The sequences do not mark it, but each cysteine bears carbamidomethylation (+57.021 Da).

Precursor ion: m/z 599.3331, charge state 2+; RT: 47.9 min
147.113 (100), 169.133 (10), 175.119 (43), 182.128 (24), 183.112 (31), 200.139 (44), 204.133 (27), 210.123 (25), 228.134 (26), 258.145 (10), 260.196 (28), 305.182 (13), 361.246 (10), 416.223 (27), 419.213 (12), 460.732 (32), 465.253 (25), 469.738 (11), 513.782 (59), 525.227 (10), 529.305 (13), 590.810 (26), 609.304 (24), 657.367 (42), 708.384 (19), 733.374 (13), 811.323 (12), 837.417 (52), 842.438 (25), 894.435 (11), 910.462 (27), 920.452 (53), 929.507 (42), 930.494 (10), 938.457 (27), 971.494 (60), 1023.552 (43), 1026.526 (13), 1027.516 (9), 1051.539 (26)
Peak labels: {"147.113": "y1", "260.196": "y2", "361.246": "y3", "609.304": "b5", "708.384": "b6", "837.417": "b7", "419.213": "b7^2+", "938.457": "b8", "469.738": "b8^2+", "1051.539": "b9", "920.452": "b8-18", "460.732": "b8-18^2+", "1023.552": "a9", "590.810": "p-17^2+"}
Peptide: HRDSIVETLK, 99%
Formula: C51H88N16O17; Mass error: +0.3 ppm; Intensity explained: 42%; Protein match: ATP-dependent RNA helicase DHX29 (DHX29, Q7Z478); Protein's organism: Homo sapiens; Precursor neutral mass: 1196.652 Da; Order taken from the database: H1-I5

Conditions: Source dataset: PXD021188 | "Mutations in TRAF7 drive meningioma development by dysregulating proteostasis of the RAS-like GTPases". The sample was obtained from Homo sapiens. The study asks how loss of the E3 ubiquitin ligase TRAF7, mutated in meningioma, rewires the proteome of primary meningeal cells. These shotgun proteome runs likely compare TRAF7 knockdown (shTRAF7) with GFP control knockdown (shGFP), in triplicate. Tryptic digests of meningeal cells; about 3 µg peptides on an Ultimate 3000 RSLCnano with in-house C18 column and 140 min gradient, coupled to a Q Exactive HF; data-dependent top-16 acquisition, positive mode, HCD. Protein digestion was performed with trypsin. MS used: Q Exactive HF.